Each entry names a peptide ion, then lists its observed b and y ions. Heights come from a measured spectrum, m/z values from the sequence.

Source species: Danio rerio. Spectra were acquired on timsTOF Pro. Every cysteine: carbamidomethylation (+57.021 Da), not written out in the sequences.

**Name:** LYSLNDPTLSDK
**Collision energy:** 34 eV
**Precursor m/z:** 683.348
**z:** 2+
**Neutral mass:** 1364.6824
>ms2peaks
'1089.542','169' "y10"
'1002.510','220' "y9"
'904.441','932' "b8"
'889.426','763' "y8"
'775.383','678' "y7"
'660.356','661' "y6"
'563.304','661' "y5"
'462.256','1000' "y4"
'364.187','220' "b3"
'277.155','780' "b2"

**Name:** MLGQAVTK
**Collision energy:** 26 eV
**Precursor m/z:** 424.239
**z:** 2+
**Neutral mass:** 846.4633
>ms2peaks
'716.430','466' "y7"
'701.365','161' "b7"
'603.346','1000' "y6"
'600.317','21' "b6"
'546.325','130' "y5"
'501.249','99' "b5"
'430.212','56' "b4"
'418.266','144' "y4"
'347.229','268' "y3"
'302.153','49' "b3"
'248.160','142' "y2"
'245.132','72' "b2"

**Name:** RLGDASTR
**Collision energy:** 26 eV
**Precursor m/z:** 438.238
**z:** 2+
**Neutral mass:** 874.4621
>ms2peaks
'719.368','463' "y7"
'701.358','258' "b7"
'606.284','911' "y6"
'600.310','216' "b6"
'549.263','132' "y5"
'513.278','279' "b5"
'442.241','547' "b4"
'434.236','1000' "y4"
'363.199','237' "y3"
'327.214','132' "b3"
'276.167','205' "y2"

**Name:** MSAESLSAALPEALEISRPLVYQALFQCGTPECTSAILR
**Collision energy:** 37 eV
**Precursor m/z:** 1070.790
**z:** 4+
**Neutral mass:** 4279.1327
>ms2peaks
'1364.630','600' "y12"
'1204.599','643' "y11"
'1083.577','286' "b21²⁺"
'1046.530','843' "y9"
'961.466','229' "b10"
'928.975','343' "b18²⁺"
'876.924','557' "y15²⁺"
'848.382','129' "b9"
'820.435','157' "y7"
'820.382','643' "y14²⁺"
'777.345','357' "b8"
'746.848','800' "y13²⁺"
'706.308','143' "b7"
'682.818','129' "y12²⁺"
'619.276','971' "b6"
'574.292','314' "y10²⁺"
'559.356','843' "y5"
'523.769','1000' "y9²⁺"
'506.192','343' "b5"
'419.159','186' "b4"

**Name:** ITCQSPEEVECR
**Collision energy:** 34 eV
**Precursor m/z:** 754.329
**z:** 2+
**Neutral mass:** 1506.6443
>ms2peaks
'1394.568','74' "y11"
'1293.520','256' "y10"
'1173.509','83' "b10"
'1133.489','636' "y9"
'1044.467','405' "b9"
'1005.431','446' "y8"
'945.398','157' "b8"
'918.399','1000' "y7"
'821.346','430' "y6"
'816.356','124' "b7"
'692.303','289' "y5"
'590.260','579' "b5"
'563.261','703' "y4"
'503.228','678' "b4"
'464.192','587' "y3"
'375.170','628' "b3"
'335.150','537' "y2"
'215.139','174' "b2"

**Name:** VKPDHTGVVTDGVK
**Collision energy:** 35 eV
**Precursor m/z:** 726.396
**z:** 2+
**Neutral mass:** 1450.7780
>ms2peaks
'1305.680','164' "b13"
'1224.622','433' "y12"
'1206.611','172' "b12"
'1149.590','202' "b11"
'1127.569','209' "y11"
'1012.542','761' "y10"
'933.515','134' "b9"
'875.483','388' "y9"
'834.447','149' "b8"
'774.436','216' "y8"
'735.378','313' "b7"
'717.414','351' "y7"
'678.357','343' "b6"
'618.346','1000' "y6"
'577.309','463' "b5"
'519.277','403' "y5"
'440.250','440' "b4"
'418.230','343' "y4"
'303.203','485' "y3"
'228.171','299' "b2"

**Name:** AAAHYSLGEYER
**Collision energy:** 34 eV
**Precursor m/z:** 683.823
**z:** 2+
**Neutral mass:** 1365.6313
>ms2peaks
'1016.468','192' "y8"
'853.405','787' "y7"
'771.378','447' "b8"
'766.373','489' "y6"
'714.357','915' "b7"
'653.289','1000' "y5"
'601.273','873' "b6"
'596.267','553' "y4"
'514.241','319' "b5"
'351.178','809' "b4"

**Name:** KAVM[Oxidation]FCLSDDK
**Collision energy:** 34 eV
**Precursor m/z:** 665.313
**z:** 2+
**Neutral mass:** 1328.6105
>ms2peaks
'1201.523','114' "y10"
'1183.512','139' "b10"
'1130.486','240' "y9"
'1068.485','570' "b9"
'1031.417','595' "y8"
'953.458','380' "b8"
'884.382','835' "y7"
'866.426','583' "b7"
'753.342','1000' "b6"
'737.313','266' "y6"
'593.312','684' "b5"
'577.283','583' "y5"
'464.199','772' "y4"
'446.243','557' "b4"
'377.167','722' "y3"
'299.208','696' "b3"
'262.140','912' "y2"
'200.139','266' "b2"

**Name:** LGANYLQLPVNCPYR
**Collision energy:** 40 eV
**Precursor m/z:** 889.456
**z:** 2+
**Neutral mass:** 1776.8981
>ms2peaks
'1422.720','42' "y11"
'1343.678','127' "b12"
'1259.656','42' "y10"
'1146.572','165' "y9"
'1069.604','99' "b10"
'1018.514','283' "y8"
'970.536','226' "b9"
'905.430','1000' "y7"
'873.483','236' "b8"
'808.377','203' "y6"
'760.399','226' "b7"
'709.309','141' "y5"
'632.340','410' "b6"
'595.266','179' "y4"
'519.256','429' "b5"
'435.235','217' "y3"
'356.193','193' "b4"
'242.150','137' "b3"

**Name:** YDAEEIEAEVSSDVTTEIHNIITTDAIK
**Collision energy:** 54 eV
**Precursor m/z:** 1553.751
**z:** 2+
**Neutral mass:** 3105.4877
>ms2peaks
'1367.753','185' "y12"
'1238.710','481' "y11"
'1236.527','426' "b11"
'1149.495','185' "b10"
'1125.626','648' "y10"
'1050.426','759' "b9"
'988.567','907' "y9"
'921.384','167' "b8"
'874.524','463' "y8"
'850.346','519' "b7"
'761.440','352' "y7"
'721.304','463' "b6"
'648.356','426' "y6"
'608.220','1000' "b5"
'547.309','574' "y5"
'479.177','167' "b4"
'446.261','222' "y4"
'350.135','629' "b3"
'331.234','167' "y3"
'279.098','852' "b2"

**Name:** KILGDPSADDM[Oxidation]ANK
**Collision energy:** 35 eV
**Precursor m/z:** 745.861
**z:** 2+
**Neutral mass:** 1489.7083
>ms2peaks
'1362.621','168' "y13"
'1249.536','76' "y12"
'1136.452','202' "y11"
'1079.431','76' "y10"
'1012.495','177' "b10"
'964.404','479' "y9"
'897.468','177' "b9"
'782.441','403' "b8"
'780.319','160' "y7"
'711.404','84' "b7"
'709.282','168' "y6"
'624.372','370' "b6"
'594.255','286' "y5"
'527.319','874' "b5"
'479.228','311' "y4"
'412.292','353' "b4"
'355.270','319' "b3"
'332.193','420' "y3"
'261.156','1000' "y2"
'242.186','546' "b2"

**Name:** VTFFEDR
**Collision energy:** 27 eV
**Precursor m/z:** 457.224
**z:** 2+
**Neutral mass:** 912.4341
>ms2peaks
'814.373','578' "y6"
'739.330','14' "b6"
'713.325','1000' "y5"
'566.257','828' "y4"
'419.188','331' "y3"
'348.192','9' "b3"
'290.146','173' "y2"
'201.123','18' "b2"

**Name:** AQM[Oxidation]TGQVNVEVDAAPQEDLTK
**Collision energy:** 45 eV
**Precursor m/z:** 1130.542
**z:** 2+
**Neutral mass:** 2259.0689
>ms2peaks
'1528.749','351' "y14"
'1430.658','371' "b14"
'1414.706','206' "y13"
'1359.621','371' "b13"
'1315.638','227' "y12"
'1288.584','103' "b12"
'1186.595','93' "y11"
'1173.557','144' "b11"
'1087.527','381' "y10"
'1074.488','247' "b10"
'972.500','103' "y9"
'945.446','536' "b9"
'901.463','866' "y8"
'846.377','361' "b8"
'830.425','1000' "y7"
'733.373','196' "y6"
'732.335','804' "b7"
'633.266','701' "b6"
'605.314','454' "y5"
'505.208','598' "b5"
'476.271','433' "y4"
'448.186','103' "b4"
'361.245','464' "y3"
'347.138','103' "b3"
'248.160','412' "y2"

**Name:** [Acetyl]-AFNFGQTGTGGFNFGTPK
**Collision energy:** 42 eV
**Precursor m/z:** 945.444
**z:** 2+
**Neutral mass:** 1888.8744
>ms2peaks
'1368.654','156' "y14"
'1183.574','117' "y12"
'1082.526','1000' "y11"
'1025.505','117' "y10"
'966.432','442' "b9"
'924.457','299' "y9"
'867.436','286' "y8"
'865.384','143' "b8"
'810.414','182' "y7"
'808.362','468' "b7"
'707.315','117' "b6"
'663.346','312' "y6"
'579.256','649' "b5"
'549.303','130' "y5"
'522.235','766' "b4"
'402.235','312' "y4"
'375.166','714' "b3"
'345.213','792' "y3"